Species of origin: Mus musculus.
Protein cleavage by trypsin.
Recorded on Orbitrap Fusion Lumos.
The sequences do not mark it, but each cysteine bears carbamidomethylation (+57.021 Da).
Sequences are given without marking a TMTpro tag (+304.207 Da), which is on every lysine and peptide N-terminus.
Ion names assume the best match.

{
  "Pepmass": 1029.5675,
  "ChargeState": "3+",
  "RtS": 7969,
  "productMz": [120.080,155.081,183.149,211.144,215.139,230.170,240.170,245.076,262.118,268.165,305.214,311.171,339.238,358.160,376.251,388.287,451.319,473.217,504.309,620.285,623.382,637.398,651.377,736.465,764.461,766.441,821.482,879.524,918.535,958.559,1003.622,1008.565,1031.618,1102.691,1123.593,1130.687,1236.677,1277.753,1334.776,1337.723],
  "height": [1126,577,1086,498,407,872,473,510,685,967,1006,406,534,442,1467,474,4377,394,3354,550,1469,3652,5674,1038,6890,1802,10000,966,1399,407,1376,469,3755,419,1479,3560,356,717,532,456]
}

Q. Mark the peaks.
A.
y1+ +K	451.319
y2+ +W	637.398
y3+ +E	766.441
y4+ +L	879.524
y5+ +E	1008.565
y6+ +D	1123.593
y7+ +I	1236.677
y8+ +T	1337.723
b1+ +A	376.251
b2+ +Q	504.309
b3+ +F	651.377
b4+ +I	764.461
b5+ +G	821.482
b6+ +P	918.535
b7+ +L	1031.618
b8+ +V	1130.687
b9+ +F	1277.753
b10+ +G	1334.776
a3+	623.382
a4+	736.465
a7+	1003.622
a8+	1102.691
GP internal	155.081
PL-CO internal	183.149
PL internal	211.144
LT internal	215.139
DE internal	245.076
FGG internal	262.118
IGP internal	268.165
IDE internal	358.160
immonium F	120.080
intact tag	305.214

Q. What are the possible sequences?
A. AQFIGPLVFGGMNLTIDELEWK
Est. probability: 99%